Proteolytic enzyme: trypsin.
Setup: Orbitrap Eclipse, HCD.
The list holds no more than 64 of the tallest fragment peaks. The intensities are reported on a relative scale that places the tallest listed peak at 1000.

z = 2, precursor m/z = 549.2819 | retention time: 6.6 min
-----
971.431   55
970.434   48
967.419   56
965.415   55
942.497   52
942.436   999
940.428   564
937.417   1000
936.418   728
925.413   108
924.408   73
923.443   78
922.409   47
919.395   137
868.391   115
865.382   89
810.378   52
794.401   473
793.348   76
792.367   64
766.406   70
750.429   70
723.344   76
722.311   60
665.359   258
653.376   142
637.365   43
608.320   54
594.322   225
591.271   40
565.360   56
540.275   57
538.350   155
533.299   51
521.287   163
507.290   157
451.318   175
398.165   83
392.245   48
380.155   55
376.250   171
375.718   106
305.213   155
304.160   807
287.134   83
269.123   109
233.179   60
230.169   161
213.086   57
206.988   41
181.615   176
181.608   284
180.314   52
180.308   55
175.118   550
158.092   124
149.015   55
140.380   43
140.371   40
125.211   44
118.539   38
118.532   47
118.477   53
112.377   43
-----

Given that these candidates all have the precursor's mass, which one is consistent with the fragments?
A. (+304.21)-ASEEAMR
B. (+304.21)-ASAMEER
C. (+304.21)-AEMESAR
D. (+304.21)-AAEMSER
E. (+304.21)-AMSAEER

Final answer: E, (+304.21)-AMSAEER.

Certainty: confident, 99%
Labelled peaks: y1-NH3 = 158.092; y1 = 175.118; y2-NH3 = 287.134; y2 = 304.160; tag ion = 305.213; b1 = 376.250; b2 = 507.290; parent-H2O++ = 540.275; y5 = 591.271; b3 = 594.322; a4 = 637.365; b4 = 665.359; y6 = 722.311; a5 = 766.406; b5 = 794.401; b6 = 923.443